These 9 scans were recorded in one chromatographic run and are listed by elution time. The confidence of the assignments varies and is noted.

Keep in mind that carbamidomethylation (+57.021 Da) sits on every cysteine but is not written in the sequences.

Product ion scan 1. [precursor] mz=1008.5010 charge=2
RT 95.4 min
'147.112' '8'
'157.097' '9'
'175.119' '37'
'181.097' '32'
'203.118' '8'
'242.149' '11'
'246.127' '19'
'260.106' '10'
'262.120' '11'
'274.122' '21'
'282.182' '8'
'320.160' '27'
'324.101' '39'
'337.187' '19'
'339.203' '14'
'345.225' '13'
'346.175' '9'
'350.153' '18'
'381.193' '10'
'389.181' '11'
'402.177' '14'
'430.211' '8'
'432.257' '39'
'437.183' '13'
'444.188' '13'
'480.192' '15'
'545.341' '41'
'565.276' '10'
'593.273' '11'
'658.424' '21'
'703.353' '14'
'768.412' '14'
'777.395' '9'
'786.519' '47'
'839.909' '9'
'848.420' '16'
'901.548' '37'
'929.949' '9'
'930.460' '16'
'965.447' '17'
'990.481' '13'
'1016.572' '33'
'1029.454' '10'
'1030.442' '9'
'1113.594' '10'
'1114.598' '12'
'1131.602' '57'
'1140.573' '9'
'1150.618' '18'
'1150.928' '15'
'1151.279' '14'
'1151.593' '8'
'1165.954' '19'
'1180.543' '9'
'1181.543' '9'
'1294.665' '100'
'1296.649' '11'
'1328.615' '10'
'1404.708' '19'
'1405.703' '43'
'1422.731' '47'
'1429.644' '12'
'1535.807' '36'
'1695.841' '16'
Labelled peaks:
175.119,y1
345.225,y3
432.257,y4
545.341,y5
658.424,y6
786.519,y7
901.548,y8
1016.572,y9
1131.602,y10
1294.665,y11
1422.731,y12
1535.807,y13
768.412,y13^2
1695.841,y14
848.420,y14^2
929.949,y15^2
157.097,b2
320.160,b3
480.192,b4
593.273,b5
1113.594,y10-H2O
1404.708,y12-H2O
1405.703,y12-NH3
703.353,y12-NH3^2
839.909,y14-NH3^2
242.149,LQ internal
246.127,CL-CO internal
274.122,CL internal
324.101,YC internal
437.183,YCL internal
1114.598,y10-H2O iso1
Proposed peptide: GVYCLQYDDDKIISGLR with an M+1 precursor
Probability: 99%
Protein's organism: Mus musculus

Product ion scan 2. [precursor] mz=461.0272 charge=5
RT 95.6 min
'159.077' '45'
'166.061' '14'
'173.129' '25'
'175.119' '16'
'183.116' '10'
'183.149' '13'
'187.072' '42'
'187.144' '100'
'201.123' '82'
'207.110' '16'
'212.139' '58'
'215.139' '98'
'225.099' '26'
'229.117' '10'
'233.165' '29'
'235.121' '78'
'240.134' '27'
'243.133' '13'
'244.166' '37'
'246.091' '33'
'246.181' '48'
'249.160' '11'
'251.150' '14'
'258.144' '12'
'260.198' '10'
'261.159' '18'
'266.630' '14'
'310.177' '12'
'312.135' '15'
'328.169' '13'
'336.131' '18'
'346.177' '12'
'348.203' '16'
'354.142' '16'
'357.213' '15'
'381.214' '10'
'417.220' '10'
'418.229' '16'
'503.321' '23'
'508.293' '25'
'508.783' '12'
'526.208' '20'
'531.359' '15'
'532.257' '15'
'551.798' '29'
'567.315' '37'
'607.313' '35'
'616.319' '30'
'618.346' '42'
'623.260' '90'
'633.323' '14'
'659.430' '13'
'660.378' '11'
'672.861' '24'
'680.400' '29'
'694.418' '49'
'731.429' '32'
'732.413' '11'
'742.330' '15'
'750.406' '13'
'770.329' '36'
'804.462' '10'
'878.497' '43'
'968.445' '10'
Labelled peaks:
246.181,y2
503.321,y4
618.346,y5
731.429,y6
878.497,y7
551.798,y9^2
616.319,y10^2
672.861,y11^2
187.072,b2
357.213,y3-H2O
607.313,y10-H2O^2
159.077,a2
336.131,ESH-H2O internal
348.203,PHL internal
354.142,ESH internal
526.208,HLCD internal
623.260,PHLCD internal
770.329,PHLCDF internal
Proposed peptide: ADPHLCDFLESHFLDKEVK with an M+1 precursor
Probability: 99%
Protein's organism: Mus musculus

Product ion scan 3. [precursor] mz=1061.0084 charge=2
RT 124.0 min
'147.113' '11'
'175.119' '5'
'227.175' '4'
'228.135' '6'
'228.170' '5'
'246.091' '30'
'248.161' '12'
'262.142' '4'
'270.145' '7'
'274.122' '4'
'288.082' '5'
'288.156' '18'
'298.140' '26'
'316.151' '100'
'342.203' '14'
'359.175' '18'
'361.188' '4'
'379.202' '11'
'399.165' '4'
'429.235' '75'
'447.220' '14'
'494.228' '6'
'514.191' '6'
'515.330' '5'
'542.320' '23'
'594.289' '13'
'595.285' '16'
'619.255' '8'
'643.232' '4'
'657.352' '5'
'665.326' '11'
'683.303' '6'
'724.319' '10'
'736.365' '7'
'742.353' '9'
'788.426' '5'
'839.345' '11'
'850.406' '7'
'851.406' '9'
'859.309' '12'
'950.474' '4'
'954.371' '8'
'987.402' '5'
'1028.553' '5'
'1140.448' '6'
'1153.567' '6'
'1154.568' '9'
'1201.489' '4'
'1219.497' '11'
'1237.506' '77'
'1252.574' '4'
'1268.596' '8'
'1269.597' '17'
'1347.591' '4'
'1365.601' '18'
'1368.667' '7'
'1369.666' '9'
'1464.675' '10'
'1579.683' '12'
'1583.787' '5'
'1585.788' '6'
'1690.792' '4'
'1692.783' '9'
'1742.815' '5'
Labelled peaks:
147.113,y1
248.161,y2
379.202,y3
494.228,y4
724.319,y6
839.345,y7
954.371,y8
1140.448,y9
1237.506,y10
619.255,y10^2
1365.601,y11
683.303,y11^2
1464.675,y12
1579.683,y13
1692.783,y14
316.151,b3
429.235,b4
542.320,b5
657.352,b6
1742.815,b15
361.188,y3-H2O
1219.497,y10-H2O
1347.591,y11-H2O
298.140,b3-H2O
288.156,a3
227.175,IL internal
228.170,VK internal
342.203,LLD internal
399.165,PWD internal
514.191,PWDD internal
643.232,PWDDE internal
Proposed peptide: [+27.9949]-SSILLDVKPWDDETDMTK
Probability: 90%

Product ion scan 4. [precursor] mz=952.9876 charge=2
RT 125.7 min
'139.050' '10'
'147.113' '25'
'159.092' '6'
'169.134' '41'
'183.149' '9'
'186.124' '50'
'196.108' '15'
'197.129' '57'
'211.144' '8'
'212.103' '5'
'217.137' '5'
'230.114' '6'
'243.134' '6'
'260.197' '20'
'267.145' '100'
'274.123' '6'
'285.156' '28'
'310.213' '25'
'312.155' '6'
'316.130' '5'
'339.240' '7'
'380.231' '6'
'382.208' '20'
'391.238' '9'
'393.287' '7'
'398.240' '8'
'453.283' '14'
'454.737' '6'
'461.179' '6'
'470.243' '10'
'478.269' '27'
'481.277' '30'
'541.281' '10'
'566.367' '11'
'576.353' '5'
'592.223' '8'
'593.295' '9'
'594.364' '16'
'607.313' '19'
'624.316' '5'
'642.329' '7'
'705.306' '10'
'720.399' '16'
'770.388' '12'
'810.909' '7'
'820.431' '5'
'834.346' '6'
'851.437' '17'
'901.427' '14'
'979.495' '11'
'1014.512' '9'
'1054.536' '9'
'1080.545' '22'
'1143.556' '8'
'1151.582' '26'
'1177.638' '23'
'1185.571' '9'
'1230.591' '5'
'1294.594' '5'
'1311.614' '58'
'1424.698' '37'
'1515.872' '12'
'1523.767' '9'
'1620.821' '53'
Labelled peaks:
147.113,y1
260.197,y2
391.238,y3
478.269,y4
607.313,y5
720.399,y6
851.437,y7
979.495,y8
1080.545,y9
1151.582,y10
1311.614,y11
1424.698,y12
1523.767,y13
1620.821,y14
810.909,y14^2
285.156,b3
382.208,b4
481.277,b5
594.364,b6
1054.536,b10
1185.571,b11
593.295,b11^2
1294.594,y11-NH3
139.050,b2-H2O
267.145,b3-H2O
576.353,b6-H2O
454.737,b9-H2O^2
453.283,a5
566.367,a6
169.134,PV-CO internal
186.124,GK internal
197.129,PV internal
212.103,TQ-H2O internal
230.114,TQ internal
243.134,LE internal
274.123,IC internal
310.213,PVI internal
461.179,CATQ internal
470.243,PVIC internal
541.281,PVICA internal
642.329,PVICAT internal
Proposed peptide: [+27.9949]-AGKPVICATQMLESMIK
Probability: 85%
Alternative assignments: something else, 15%
Protein's organism: Mus musculus

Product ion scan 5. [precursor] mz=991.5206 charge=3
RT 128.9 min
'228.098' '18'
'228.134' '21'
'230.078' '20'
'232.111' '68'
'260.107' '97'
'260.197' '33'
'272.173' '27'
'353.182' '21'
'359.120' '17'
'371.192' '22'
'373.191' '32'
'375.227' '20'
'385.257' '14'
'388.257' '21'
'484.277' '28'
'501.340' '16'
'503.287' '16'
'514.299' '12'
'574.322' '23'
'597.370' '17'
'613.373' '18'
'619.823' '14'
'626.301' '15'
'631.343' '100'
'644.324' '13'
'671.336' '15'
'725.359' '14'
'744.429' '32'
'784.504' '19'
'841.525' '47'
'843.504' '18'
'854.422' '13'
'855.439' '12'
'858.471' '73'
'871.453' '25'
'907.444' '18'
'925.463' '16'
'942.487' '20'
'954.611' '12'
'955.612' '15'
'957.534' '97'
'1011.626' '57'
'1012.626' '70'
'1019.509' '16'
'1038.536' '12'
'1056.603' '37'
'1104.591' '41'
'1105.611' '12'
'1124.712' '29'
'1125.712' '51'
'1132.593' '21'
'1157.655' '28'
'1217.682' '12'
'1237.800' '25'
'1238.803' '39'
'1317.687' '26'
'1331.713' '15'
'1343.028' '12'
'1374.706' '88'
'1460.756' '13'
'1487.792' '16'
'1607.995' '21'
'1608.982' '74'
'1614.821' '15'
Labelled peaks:
260.197,y2
375.227,y3
503.287,y4
574.322,y5
631.343,y6
744.429,y7
858.471,y8
957.534,y9
1056.603,y10
1157.655,y11
1317.687,y12
1374.706,y13
1487.792,y14
644.324,b6
871.453,b8
942.487,b9
854.422,b8-NH3
925.463,b9-NH3
Proposed peptide: TVSENLNLALNSASAIGCTVVNIGAQDLK
Probability: 99%
Protein's organism: Mus musculus

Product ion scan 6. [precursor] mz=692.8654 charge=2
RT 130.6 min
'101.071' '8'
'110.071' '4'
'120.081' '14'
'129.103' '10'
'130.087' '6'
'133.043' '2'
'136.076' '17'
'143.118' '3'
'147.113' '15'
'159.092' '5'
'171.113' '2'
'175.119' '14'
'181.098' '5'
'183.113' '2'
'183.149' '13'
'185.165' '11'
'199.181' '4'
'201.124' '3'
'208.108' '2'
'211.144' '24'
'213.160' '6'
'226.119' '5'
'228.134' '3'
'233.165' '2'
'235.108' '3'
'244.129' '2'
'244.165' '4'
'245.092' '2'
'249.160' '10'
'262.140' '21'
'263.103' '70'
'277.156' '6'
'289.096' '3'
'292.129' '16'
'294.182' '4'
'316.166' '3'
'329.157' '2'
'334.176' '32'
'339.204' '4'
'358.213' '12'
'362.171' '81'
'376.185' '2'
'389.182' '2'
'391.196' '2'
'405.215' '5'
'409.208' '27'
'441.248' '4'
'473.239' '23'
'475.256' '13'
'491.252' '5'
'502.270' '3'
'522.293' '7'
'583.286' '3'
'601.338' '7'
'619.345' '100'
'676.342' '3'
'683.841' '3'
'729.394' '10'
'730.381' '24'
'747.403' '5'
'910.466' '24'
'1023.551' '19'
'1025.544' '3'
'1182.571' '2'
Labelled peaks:
147.113,y1
262.140,y2
409.208,y3
522.293,y4
619.345,y5
747.403,y6
910.466,y7
1023.551,y8
263.103,b2
362.171,b3
475.256,b4
129.103,y1-H2O
130.087,y1-NH3
244.129,y2-H2O
391.196,y3-H2O
601.338,y5-H2O
729.394,y6-H2O
730.381,y6-NH3
245.092,b2-H2O
235.108,a2
334.176,a3
143.118,AV-CO internal
171.113,AV internal
183.149,PL-CO internal
185.165,VL-CO internal
211.144,PL internal
213.160,VL internal
226.119,QP internal
249.160,LY-CO internal
277.156,LY internal
292.129,YQ internal
339.204,QPL internal
358.213,PLF internal
376.185,LFD internal
389.182,YQP internal
405.215,LYQ internal
473.239,PLFD internal
502.270,LYQP internal
101.071,Q immonium
120.081,F immonium
136.076,Y immonium
Proposed peptide: [+27.9949]-YAVLYQPLFDK
Probability: 90%
Protein's organism: Mus musculus

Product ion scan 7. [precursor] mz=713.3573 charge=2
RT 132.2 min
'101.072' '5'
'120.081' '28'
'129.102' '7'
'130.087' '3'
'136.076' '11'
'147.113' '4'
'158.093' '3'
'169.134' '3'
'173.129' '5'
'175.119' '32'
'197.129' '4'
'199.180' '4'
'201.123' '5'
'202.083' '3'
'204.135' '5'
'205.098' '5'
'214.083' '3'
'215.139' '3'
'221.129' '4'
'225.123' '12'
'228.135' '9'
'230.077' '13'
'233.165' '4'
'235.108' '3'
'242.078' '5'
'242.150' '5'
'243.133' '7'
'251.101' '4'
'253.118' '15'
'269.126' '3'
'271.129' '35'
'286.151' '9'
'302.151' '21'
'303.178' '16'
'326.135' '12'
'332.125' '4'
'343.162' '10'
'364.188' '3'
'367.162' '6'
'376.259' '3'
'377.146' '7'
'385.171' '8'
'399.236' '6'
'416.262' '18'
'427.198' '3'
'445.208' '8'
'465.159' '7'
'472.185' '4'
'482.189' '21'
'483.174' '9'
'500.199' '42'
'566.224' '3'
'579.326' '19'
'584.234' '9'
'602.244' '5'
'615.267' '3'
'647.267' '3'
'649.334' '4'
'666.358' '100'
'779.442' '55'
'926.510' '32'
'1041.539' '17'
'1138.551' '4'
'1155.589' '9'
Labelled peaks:
175.119,y1
303.178,y2
416.262,y3
579.326,y4
666.358,y5
779.442,y6
926.510,y7
1041.539,y8
1155.589,y9
271.129,b2
385.171,b3
500.199,b4
647.267,b5
158.093,y1-NH3
286.151,y2-NH3
399.236,y3-NH3
649.334,y5-NH3
1138.551,y9-NH3
253.118,b2-H2O
367.162,b3-H2O
482.189,b4-H2O
483.174,b4-NH3
243.133,a2
173.129,IS-CO internal
201.123,IS internal
202.083,ND-CO internal
228.135,LN internal
230.077,ND internal
242.150,LQ internal
251.101,SY internal
343.162,LND internal
364.188,ISY internal
377.146,NDF internal
101.072,Q immonium
120.081,F immonium
136.076,Y immonium
Proposed peptide: [+27.9949]-ELNDFISYLQR
Probability: 80%
Alternative assignments: something else, 20%

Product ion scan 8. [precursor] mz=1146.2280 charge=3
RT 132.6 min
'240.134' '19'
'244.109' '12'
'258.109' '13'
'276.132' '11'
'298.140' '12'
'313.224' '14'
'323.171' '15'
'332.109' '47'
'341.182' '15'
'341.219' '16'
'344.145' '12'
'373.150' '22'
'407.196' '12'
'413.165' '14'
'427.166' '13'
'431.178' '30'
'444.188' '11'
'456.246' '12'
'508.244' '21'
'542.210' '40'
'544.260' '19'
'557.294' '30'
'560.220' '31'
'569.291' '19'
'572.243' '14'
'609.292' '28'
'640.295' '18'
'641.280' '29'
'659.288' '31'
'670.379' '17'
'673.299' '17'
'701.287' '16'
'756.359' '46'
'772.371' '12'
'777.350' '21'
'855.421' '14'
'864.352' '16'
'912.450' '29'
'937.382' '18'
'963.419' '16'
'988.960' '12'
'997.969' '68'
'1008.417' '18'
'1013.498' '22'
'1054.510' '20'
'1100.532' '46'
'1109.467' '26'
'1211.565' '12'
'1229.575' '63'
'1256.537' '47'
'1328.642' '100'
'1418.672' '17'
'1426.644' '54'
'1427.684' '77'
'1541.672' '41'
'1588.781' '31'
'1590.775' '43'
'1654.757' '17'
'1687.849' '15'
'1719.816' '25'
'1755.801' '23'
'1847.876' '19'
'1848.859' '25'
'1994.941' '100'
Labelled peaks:
640.295,y6
777.350,y7
937.382,y8
1008.417,y9
1109.467,y10
1256.537,y11
1426.644,y13
1541.672,y14
1654.757,y15
1755.801,y16
1994.941,y19
997.969,y19^2
1054.510,y20^2
560.220,b5
659.288,b6
772.371,b7
988.960,y19-H2O^2
298.140,b3-H2O
542.210,b5-H2O
641.280,b6-H2O
240.134,PAA internal
332.109,SED internal
341.182,PAAT internal
341.219,IAGV internal
344.145,EDV internal
431.178,VSED internal
569.291,PAATID internal
Proposed peptide: EVSEDVITDIAGVIPAATIDGIFTACHSGSFDK with an M+1 precursor
Probability: 95%
Protein's organism: Mus musculus

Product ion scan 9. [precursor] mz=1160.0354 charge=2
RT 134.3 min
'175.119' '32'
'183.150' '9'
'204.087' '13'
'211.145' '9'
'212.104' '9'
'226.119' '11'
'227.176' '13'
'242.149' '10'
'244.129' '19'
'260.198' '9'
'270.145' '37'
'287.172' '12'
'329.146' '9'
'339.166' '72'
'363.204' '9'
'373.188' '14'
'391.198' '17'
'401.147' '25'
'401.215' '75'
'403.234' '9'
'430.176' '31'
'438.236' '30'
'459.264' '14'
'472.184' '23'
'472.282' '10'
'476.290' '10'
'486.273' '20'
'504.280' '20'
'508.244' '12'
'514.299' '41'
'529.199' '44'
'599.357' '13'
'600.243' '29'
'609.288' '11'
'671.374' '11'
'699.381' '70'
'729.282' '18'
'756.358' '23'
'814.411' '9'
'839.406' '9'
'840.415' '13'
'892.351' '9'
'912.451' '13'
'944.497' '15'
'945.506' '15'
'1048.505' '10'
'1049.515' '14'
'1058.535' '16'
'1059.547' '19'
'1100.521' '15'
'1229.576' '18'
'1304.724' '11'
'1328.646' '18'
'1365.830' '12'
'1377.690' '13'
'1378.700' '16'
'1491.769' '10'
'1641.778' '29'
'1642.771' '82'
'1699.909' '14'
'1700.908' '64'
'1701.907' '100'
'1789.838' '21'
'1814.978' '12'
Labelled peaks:
508.244,y4
609.288,y5
756.358,y6
912.451,y8
1100.521,y10
1229.576,y11
1328.646,y12
401.147,b3
472.184,b4
529.199,b5
600.243,b6
729.282,b7
892.351,b8
Proposed peptide: [+27.9949]-WGEAGAEYVVESTGVFTTMEK
Probability: 90%

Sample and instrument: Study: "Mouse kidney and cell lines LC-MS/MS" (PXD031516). Sample from Mus musculus. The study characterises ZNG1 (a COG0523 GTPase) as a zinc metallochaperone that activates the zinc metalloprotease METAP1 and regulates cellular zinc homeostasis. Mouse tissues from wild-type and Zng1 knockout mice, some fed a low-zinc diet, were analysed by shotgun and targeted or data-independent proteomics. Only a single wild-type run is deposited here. Tissue lysed, protein reduced/alkylated, digested (Trypsin/Lys-C on S-traps or LysN in urea), MCX/C18 cleanup; nanoLC C18 on Q Exactive Plus (top10 DDA) or EvoSep One with Orbitrap Fusion (DIA, 16 m/z windows). Sample conditions: genotype: wild type. The peptides come from proteins digested with trypsin. Frag. method: HCD.